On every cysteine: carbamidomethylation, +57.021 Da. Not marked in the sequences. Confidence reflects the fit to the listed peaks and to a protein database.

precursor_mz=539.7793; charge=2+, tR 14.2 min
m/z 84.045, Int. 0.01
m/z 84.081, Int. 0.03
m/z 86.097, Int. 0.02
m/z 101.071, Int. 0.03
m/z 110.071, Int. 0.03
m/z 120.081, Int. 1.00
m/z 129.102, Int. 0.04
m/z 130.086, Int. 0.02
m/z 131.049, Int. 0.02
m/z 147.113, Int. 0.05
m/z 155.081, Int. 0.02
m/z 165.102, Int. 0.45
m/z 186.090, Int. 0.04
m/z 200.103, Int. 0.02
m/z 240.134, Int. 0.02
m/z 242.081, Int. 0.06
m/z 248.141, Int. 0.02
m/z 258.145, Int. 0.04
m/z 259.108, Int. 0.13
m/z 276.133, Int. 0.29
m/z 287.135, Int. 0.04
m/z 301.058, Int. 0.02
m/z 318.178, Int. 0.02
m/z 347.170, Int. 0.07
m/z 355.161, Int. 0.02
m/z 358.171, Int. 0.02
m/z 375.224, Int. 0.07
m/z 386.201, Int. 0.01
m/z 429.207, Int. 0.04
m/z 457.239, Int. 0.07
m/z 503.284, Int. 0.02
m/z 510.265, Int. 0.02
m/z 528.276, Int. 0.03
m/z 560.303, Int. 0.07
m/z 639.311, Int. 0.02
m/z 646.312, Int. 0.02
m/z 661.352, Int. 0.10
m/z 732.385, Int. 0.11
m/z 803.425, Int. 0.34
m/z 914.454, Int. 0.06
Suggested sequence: FQAATGQVEK
Est. probability: 0.99
Other candidates: none found
Modified residues: none | Formula: C47H75N13O16 | Calculated mass: 1077.5455 Da | Precursor mass error: -1.3 ppm | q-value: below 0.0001 | Protein: Large ribosomal subunit protein uL29 (rpmC, B8H4E2) | Position in protein: 30-39 | Taxon: Caulobacter vibrioides | Precursor neutral mass: 1077.544 Da
Peak annotations: 147.113 is y1 | 375.224 is y3 | 503.284 is y4 | 560.303 is y5 | 661.352 is y6 | 732.385 is y7 | 803.425 is y8 | 276.133 is b2 | 347.170 is b3 | 129.102 is y1-18 | 130.086 is y1-17 | 258.145 is y2-18 | 457.239 is y9-18^2 | 259.108 is b2-17 | 248.141 is a2 | 200.103 is internal QA | 287.135 is internal TGQ | 358.171 is internal ATGQ | 386.201 is internal TGQV | 84.045 is immonium E-18 | 84.081 is immonium K-17 | 101.071 is immonium Q | 120.081 is immonium F

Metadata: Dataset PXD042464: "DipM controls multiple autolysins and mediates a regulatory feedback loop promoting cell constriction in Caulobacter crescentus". The biological source of the sample is Caulobacter vibrioides. Sample conditions: strain: NA1000 derivative; material: cells; extract: anti-FLAG co-immunoprecipitation after formaldehyde crosslinking. Cleavage enzyme: trypsin. Acquisition details: instrument Q Exactive Plus, fragmentation HCD.